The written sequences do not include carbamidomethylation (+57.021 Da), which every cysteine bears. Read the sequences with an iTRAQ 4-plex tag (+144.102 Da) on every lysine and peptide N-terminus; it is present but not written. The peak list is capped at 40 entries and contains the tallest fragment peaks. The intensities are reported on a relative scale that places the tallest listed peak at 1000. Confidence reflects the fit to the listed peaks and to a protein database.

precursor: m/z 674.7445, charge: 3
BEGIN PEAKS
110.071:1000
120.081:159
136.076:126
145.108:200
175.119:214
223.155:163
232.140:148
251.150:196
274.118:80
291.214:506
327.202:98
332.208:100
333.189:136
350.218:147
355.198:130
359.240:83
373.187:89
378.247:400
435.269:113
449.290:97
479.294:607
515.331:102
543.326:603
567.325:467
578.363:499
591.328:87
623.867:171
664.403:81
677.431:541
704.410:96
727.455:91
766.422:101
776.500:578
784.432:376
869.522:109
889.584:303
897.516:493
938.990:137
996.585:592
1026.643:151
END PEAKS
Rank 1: STPLPSGLVHLVVVTSK
Posterior probability: 99%
Formula: C87[13C]6H160N22[15N]2O25
Mass error: -0.6 ppm
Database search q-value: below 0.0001
Protein match: Uncharacterized protein KIAA2013 (Kiaa2013, Q91X21)
Organism: Mus musculus
Observed mass: 2021.212 Da
Order not shown by the fragments: P3-L4, P5-G7
Interpreted peaks: 110.071 [H immonium] | 145.108 [intact tag] | 223.155 [internal HL-CO] | 232.140 [b(1)+] | 251.150 [internal HL] | 291.214 [y(1)+] | 333.189 [b(2)+] | 350.218 [internal LVH] | 355.198 [internal LPSG] | 378.247 [y(2)+] | 449.290 [internal VHLV] | 479.294 [y(3)+] | 515.331 [a(4)+] | 543.326 [b(4)+] | 567.325 [b(10)++] | 578.363 [y(4)+] | 591.328 [internal PSGLVH] | 623.867 [b(11)++] | 664.403 [b(12)-H2O++] | 677.431 [y(5)+] | 766.422 [b(7)-H2O+] | 776.500 [y(6)+] | 784.432 [b(7)+] | 869.522 [a(8)+] | 889.584 [y(7)+] | 897.516 [b(8)+] | 996.585 [b(9)+] | 1026.643 [y(8)+]

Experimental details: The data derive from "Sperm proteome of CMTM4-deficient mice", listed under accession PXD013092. Sample organism: Mus musculus. The sample: material: sperm; itraq mix: Cmtm4 knockout and wild type. Cleavage enzyme: trypsin. The peptides were measured on Q Exactive.